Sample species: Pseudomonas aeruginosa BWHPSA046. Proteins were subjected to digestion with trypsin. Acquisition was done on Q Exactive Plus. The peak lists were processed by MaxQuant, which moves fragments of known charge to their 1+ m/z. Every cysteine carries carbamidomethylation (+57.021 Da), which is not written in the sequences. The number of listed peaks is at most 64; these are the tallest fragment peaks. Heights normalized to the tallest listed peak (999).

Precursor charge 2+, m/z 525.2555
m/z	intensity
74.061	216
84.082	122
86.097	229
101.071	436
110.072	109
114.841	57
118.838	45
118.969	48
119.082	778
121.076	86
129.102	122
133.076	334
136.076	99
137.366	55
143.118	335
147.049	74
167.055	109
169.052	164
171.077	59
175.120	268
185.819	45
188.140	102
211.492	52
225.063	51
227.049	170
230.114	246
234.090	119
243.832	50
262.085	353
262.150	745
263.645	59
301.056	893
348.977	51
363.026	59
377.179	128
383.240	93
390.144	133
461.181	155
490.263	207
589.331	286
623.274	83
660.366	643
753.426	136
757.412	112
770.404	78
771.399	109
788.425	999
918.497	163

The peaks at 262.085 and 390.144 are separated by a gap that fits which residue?
Gap of 128.059 observed, consistent with residue mass 128.059 for glutamine (Q).

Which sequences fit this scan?
TCQAVIDSR (confident)

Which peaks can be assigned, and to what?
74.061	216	a1
84.082	122	?
86.097	229	immonium L/I
101.071	436	immonium Q
110.072	109	?
114.841	57	?
118.838	45	?
118.969	48	?
119.082	778	?
121.076	86	?
129.102	122	?
133.076	334	?
136.076	99	?
137.366	55	?
143.118	335	?
147.049	74	?
167.055	109	?
169.052	164	?
171.077	59	?
175.120	268	y1
185.819	45	?
188.140	102	?
211.492	52	?
225.063	51	?
227.049	170	?
230.114	246	?
234.090	119	a2
243.832	50	?
262.085	353	b2
262.150	745	y2
263.645	59	?
301.056	893	?
348.977	51	?
363.026	59	?
377.179	128	y3
383.240	93	?
390.144	133	b3
461.181	155	b4
490.263	207	y4
589.331	286	y5
623.274	83	?
660.366	643	y6
753.426	136	?
757.412	112	?
770.404	78	?
771.399	109	y7-NH3
788.425	999	y7
918.497	163	?

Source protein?
Histidinol-phosphate aminotransferase 1 (hisC1, Q9HVX0), residues 265 to 273.

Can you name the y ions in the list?
y1, y2, y3, y4, y5, y6 and y7.

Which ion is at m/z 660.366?
The ion observed at m/z 660.366 is y6. It represents the last 6 residues (AVIDSR), charge 1+.

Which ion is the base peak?
The peak at m/z 788.425 comes from y7, that is, the last 7 residues (QAVIDSR), charge 1+.